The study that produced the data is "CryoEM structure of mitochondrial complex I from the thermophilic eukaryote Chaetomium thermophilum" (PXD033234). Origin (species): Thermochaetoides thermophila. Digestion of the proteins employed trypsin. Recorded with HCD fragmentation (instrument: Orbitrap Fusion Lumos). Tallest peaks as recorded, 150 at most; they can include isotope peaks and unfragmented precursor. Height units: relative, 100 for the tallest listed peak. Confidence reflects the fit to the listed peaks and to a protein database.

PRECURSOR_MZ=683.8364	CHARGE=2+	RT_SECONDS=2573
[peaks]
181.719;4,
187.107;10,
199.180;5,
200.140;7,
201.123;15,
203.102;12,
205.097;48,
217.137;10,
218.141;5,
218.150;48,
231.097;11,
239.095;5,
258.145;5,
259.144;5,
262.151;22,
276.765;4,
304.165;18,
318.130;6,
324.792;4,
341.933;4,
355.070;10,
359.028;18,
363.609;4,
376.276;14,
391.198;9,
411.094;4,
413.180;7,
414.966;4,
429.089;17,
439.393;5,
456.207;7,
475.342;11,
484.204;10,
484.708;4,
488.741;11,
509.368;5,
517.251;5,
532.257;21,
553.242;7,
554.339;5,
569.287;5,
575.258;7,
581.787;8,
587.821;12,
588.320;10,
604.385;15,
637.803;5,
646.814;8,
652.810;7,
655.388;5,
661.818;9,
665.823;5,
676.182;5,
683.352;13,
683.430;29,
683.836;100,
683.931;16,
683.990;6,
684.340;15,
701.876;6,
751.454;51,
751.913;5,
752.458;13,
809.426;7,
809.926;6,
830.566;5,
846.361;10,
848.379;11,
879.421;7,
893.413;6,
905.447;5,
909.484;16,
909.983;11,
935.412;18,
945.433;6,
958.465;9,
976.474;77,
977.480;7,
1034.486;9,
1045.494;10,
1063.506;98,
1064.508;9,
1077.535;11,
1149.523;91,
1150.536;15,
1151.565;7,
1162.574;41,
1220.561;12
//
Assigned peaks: y2 (218.150) | y4 (456.207) | y5 (569.287) | y7 (879.421) | y8 (976.474) | y8(2+) (488.741) | y9 (1063.506) | y9(2+) (532.257) | y10 (1162.574) | y10(2+) (581.787) | b2 (205.097) | b3 (304.165) | b4 (391.198) | b10 (1149.523) | b11 (1220.561) | y2-18 (200.140) | y2-17 (201.123) | y8-18 (958.465) | y9-18 (1045.494) | y11-17(2+) (646.814) | p(2+) (683.836) | internal-VS (187.107) | p(2+)+i (684.340) | y8+i (977.480) | y9+i (1064.508) | b10+i (1150.536)
Proposed sequence: GFVSPYFITDAK + a sodium ion in place of a proton (+21.982 Da) (site open)
Probability: 90%
Alternative assignments: none in contention
From protein: Mitochondrial heat shock protein 60-like protein (CTHT_0006080, G0RYB3)
Organism: Chaetomium thermophilum